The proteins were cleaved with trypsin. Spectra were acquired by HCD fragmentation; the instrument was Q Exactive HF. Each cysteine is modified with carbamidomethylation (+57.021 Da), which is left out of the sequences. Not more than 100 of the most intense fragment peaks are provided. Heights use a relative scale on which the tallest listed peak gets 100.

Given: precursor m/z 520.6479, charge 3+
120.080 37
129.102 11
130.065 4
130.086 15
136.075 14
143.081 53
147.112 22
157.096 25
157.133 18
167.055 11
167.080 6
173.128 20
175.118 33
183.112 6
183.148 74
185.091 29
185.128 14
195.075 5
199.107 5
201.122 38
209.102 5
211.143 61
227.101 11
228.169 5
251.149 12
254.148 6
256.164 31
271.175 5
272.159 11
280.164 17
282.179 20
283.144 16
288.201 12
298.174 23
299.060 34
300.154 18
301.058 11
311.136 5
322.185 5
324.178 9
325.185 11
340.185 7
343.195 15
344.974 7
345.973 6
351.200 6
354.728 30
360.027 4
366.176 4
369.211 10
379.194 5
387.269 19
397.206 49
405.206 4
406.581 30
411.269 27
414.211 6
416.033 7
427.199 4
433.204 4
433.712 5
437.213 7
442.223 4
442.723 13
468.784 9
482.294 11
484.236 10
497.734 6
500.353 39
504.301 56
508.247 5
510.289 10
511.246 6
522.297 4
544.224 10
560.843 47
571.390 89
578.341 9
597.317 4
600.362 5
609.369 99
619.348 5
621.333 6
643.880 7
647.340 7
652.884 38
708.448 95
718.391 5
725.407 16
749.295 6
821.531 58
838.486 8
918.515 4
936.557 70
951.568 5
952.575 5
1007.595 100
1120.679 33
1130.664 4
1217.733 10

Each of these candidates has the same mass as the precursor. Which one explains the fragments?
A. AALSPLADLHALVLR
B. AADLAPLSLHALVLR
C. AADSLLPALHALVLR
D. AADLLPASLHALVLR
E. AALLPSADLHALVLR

Answer: A
The matched b and y ions number 21 for A, 11 for B, 10 for C, 10 for D and 16 for E.

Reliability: 99%
Annotation:
y1 +R 175.118
y2 +L 288.201
y3 +V 387.269
y4 +L 500.353
y5 +A 571.390
y6 +H 708.448
y6^2+ 354.728
y7 +L 821.531
y7^2+ 411.269
y8 +D 936.557
y8^2+ 468.784
y9 +A 1007.595
y9^2+ 504.301
y10 +L 1120.679
y10^2+ 560.843
y11 +P 1217.733
y11^2+ 609.369
y12^2+ +S 652.884
b2 +AA 143.081
b3 +L 256.164
b4 +S 343.195
y2-NH3 271.175
y11-H2O^2+ 600.362
y12-H2O^2+ 643.880
b4-H2O 325.185
a3 228.169
internal SP-CO 157.096
internal AL-CO 157.133
internal SP-H2O 167.080
internal LS-CO 173.128
internal LS-H2O 183.112
internal PL-CO 183.148
internal SP 185.091
internal AL 185.128
internal LS 201.122
internal HA 209.102
internal PL 211.143
internal LH 251.149
internal ALS-H2O 254.148
internal ALS 272.159
internal LSP-H2O 280.164
internal PLA 282.179
internal LSP 298.174
internal LAD 300.154
internal LHA 322.185
internal DLH 366.176
internal ALSP 369.211
internal PLAD 397.206
internal ADLH 437.213
internal PLADL 510.289